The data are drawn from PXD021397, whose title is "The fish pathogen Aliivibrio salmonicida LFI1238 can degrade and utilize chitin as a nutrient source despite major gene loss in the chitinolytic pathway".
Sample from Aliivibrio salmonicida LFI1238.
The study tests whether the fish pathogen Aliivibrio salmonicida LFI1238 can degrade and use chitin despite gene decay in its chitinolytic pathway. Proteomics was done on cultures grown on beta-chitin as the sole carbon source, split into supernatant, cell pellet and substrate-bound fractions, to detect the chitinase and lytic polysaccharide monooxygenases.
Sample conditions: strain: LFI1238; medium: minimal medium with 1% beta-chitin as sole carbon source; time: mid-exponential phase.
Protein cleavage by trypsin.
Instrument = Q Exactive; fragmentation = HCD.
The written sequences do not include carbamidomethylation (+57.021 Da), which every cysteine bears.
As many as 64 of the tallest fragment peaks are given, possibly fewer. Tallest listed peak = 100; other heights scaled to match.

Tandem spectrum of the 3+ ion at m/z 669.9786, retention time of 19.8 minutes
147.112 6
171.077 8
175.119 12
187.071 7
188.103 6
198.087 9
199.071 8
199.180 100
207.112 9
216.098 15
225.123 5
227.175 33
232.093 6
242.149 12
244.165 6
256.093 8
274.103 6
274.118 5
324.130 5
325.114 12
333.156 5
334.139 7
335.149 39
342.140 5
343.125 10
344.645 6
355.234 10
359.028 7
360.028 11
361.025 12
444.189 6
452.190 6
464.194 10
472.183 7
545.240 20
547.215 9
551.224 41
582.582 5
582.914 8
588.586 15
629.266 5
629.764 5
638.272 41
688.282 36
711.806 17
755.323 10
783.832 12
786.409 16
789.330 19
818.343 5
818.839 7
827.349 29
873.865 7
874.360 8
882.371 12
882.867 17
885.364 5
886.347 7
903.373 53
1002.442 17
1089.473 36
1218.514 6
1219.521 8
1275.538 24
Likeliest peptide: LLQSGSFGESVNTHSECR
Assignment confidence: confident, 99%
Formula: C82H130N26O31S
Monoisotopic mass: 2006.9116 Da
Intensity explained: 79%
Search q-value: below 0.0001
Protein's organism: Aliivibrio salmonicida
Stretches of unproven order: none
Assigned peaks:
147.112 6 ?
171.077 8 ?
175.119 12 y1
187.071 7 int GE
188.103 6 int QS-CO
198.087 9 int QS-H2O
199.071 8 ?
199.180 100 a2
207.112 9 ?
216.098 15 int QS
225.123 5 ?
227.175 33 b2
232.093 6 int SGS
242.149 12 int LQ
244.165 6 ?
256.093 8 int GES-H2O
274.103 6 int GES
274.118 5 ?
324.130 5 ?
325.114 12 ?
333.156 5 ?
334.139 7 int FGE
335.149 39 y2
342.140 5 ?
343.125 10 ?
344.645 6 y5 2+
355.234 10 b3
359.028 7 ?
360.028 11 ?
361.025 12 ?
444.189 6 ?
452.190 6 y7 2+
464.194 10 y3
472.183 7 ?
545.240 20 y9 2+
547.215 9 ?
551.224 41 y4
582.582 5 ?
582.914 8 ?
588.586 15 ?
629.266 5 y11-H2O 2+
629.764 5 y11-NH3 2+
638.272 41 y11 2+
688.282 36 y5
711.806 17 y12 2+
755.323 10 y13 2+
783.832 12 y14 2+
786.409 16 ?
789.330 19 y6
818.343 5 y15-H2O 2+
818.839 7 y15-NH3 2+
827.349 29 y15 2+
873.865 7 ?
874.360 8 ?
882.371 12 y16-H2O 2+
882.867 17 y16-NH3 2+
885.364 5 y7-H2O
886.347 7 y7-NH3
903.373 53 y7
1002.442 17 y8
1089.473 36 y9
1218.514 6 y10
1219.521 8 y10 M+1
1275.538 24 y11